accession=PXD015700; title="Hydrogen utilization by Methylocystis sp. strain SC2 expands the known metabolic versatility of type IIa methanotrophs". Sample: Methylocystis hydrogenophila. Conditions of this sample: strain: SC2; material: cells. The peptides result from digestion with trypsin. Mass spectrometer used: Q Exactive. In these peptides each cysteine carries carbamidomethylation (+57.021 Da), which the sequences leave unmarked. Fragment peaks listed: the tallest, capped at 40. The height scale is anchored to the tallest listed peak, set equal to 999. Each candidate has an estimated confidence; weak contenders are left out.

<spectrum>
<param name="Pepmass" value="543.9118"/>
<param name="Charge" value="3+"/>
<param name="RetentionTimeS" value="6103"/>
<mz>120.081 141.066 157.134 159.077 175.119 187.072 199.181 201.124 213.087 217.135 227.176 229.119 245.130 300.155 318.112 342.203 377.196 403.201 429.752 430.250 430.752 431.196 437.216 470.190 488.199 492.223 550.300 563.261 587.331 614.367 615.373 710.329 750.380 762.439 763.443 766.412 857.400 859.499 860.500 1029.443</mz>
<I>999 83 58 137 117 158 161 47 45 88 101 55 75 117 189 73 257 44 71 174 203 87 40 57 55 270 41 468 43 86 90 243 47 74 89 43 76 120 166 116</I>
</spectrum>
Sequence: GEETAIGDFFADAMR [very high]
Formula: C70H104N18O25S; Matched intensity: 58%; Cleavages seen: 9 of 14; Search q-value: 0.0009; Stretches of unproven order: G1-E2, E3-A5, G7-D8, A13-M14
Annotated peaks: 175.119 is y1, 377.196 is y3, 492.223 is y4, 563.261 is y5, 710.329 is y6, 857.400 is y7, 1029.443 is y9, 187.072 is b2, 488.199 is b5, 470.190 is b5-H2O, 159.077 is a2, 318.112 is internal-DAM, 120.081 is F immonium